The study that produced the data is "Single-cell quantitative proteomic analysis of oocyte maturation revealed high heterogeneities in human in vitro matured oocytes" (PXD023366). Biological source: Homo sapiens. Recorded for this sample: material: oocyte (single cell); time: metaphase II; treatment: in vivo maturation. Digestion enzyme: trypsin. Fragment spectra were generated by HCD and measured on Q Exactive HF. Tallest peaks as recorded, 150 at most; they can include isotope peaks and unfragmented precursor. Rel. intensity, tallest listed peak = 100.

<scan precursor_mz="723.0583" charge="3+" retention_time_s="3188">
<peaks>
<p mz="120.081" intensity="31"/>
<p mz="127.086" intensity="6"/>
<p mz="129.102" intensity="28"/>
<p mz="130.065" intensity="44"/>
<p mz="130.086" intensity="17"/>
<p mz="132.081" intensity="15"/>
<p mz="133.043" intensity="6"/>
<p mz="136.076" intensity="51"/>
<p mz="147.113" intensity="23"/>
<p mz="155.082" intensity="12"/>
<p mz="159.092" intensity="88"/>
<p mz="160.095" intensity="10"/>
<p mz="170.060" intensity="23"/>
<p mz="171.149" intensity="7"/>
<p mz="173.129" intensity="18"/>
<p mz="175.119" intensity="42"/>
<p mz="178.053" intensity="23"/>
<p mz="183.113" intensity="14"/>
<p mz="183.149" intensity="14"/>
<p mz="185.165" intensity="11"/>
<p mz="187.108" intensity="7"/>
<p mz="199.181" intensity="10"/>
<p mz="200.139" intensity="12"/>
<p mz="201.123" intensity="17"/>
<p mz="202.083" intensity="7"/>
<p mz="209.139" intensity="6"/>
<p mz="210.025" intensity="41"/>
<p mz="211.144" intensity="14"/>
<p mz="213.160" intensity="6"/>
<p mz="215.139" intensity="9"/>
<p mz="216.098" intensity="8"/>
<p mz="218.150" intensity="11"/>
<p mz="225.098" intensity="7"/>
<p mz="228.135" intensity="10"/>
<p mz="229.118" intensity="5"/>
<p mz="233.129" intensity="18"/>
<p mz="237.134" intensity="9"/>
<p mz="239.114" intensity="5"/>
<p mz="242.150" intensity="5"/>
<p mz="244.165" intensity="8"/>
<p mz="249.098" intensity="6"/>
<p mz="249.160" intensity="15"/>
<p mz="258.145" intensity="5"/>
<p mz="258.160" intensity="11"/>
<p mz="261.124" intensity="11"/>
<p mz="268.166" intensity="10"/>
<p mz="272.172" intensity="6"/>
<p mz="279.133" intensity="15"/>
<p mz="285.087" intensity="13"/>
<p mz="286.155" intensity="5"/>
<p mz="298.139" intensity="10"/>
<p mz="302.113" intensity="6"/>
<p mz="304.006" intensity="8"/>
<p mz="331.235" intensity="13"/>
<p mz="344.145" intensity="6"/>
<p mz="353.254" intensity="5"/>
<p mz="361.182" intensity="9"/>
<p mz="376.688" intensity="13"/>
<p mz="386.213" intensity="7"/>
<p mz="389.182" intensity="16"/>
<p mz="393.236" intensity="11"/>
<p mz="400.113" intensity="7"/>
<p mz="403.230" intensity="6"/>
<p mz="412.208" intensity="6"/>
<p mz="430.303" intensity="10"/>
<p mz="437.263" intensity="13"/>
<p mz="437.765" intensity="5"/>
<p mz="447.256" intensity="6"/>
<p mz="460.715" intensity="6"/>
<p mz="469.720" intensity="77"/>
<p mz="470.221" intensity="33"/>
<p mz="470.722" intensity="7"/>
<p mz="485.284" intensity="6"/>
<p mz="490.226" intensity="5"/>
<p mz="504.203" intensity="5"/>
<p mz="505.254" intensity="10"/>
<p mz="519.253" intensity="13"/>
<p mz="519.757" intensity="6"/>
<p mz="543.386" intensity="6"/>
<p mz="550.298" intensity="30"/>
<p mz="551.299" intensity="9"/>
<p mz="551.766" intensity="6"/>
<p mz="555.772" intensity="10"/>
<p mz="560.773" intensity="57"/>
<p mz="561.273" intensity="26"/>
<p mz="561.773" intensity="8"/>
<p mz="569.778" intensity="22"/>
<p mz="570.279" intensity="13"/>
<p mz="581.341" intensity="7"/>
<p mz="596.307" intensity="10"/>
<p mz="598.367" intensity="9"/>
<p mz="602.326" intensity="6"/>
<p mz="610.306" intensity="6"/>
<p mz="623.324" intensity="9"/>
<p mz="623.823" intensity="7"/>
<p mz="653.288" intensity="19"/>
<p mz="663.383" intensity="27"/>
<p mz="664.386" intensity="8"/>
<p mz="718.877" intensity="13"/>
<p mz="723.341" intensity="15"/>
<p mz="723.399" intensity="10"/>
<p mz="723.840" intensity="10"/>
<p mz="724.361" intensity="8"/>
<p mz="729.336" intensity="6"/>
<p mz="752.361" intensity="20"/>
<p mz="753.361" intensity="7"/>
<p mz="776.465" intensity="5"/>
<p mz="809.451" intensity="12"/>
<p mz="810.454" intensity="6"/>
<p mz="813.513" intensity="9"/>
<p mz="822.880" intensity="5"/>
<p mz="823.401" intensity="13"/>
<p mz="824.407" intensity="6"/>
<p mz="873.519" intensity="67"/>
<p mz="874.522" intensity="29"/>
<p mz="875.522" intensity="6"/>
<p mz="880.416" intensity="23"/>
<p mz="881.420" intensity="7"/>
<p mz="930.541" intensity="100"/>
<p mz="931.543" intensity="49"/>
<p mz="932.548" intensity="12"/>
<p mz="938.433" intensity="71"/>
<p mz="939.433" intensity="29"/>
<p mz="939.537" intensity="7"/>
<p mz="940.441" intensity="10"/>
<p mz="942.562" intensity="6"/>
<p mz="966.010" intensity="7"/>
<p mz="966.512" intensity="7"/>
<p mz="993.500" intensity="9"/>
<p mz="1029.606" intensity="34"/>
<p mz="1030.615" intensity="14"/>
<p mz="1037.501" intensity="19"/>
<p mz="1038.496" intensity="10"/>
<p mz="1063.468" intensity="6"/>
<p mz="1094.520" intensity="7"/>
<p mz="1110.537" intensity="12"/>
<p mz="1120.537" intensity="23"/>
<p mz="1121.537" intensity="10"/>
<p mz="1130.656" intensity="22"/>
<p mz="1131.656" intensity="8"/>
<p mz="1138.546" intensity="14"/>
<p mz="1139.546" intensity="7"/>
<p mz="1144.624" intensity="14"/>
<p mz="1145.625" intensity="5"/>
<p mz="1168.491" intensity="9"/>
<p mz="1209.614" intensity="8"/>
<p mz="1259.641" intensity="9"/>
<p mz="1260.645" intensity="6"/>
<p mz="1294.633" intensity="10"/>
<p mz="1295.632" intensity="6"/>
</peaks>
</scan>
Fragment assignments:
| m/z | ion |
|---|---|
| 175.12 | y1 +R |
| 403.23 | y3 +LD |
| 550.30 | y4 +F |
| 663.38 | y5 +I |
| 776.47 | y6 +L |
| 873.52 | y7 +P |
| 437.26 | y7^2+ |
| 930.54 | y8 +G |
| 1029.61 | y9 +V |
| 1130.66 | y10 +T |
| 393.24 | b3 +RHV |
| 623.32 | b5 +TE |
| 752.36 | b6 +E |
| 376.69 | b6^2+ |
| 823.40 | b7 +A |
| 412.21 | b7^2+ |
| 938.43 | b8 +D |
| 469.72 | b8^2+ |
| 1037.50 | b9 +V |
| 519.25 | b9^2+ |
| 1138.55 | b10 +T |
| 569.78 | b10^2+ |
| 1294.63 | b12 +VG |
| 460.72 | b8-H2O^2+ |
| 1120.54 | b10-H2O |
| 560.77 | b10-H2O^2+ |
| 610.31 | b11-H2O^2+ |
| 127.09 | internal GP-CO |
| 155.08 | internal GP |
| 173.13 | internal VT-CO |
| 183.11 | internal VT-H2O |
| 183.15 | internal PL-CO |
| 201.12 | internal VT |
| 209.14 | internal HV-CO |
| 211.14 | internal PL |
| 229.12 | internal LD |
| 237.13 | internal HV |
| 258.15 | internal TVG |
| 268.17 | internal GPL |
| 120.08 | imm F |
| 437.77 | y7^2+ isotope |
| 470.22 | b8^2+ isotope |
| 470.72 | b8^2+ 2nd isotope |
| 519.76 | b9^2+ isotope |
| 551.30 | y4 isotope |
| 561.27 | b10-H2O^2+ isotope |
| 561.77 | b10-H2O^2+ 2nd isotope |
| 570.28 | b10^2+ isotope |
| 664.39 | y5 isotope |
| 753.36 | b6 isotope |
| 824.41 | b7 isotope |
| 874.52 | y7 isotope |
| 875.52 | y7 2nd isotope |
| 931.54 | y8 isotope |
| 932.55 | y8 2nd isotope |
| 939.43 | b8 isotope |
| 940.44 | b8 2nd isotope |
| 1030.62 | y9 isotope |
| 1038.50 | b9 isotope |
| 1121.54 | b10-H2O isotope |
| 1131.66 | y10 isotope |
| 1139.55 | b10 isotope |
| 1295.63 | b12 isotope |
Candidate: RHVTEEADVTVGPLIFLDR, probability 0.99
PTMs: none | Elemental formula: C96H155N27O30 | Precursor mass error: +4.5 ppm | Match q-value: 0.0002 | Protein: Zona pellucida sperm-binding protein 3 (ZP3, P21754) | Neutral mass: 2166.153 Da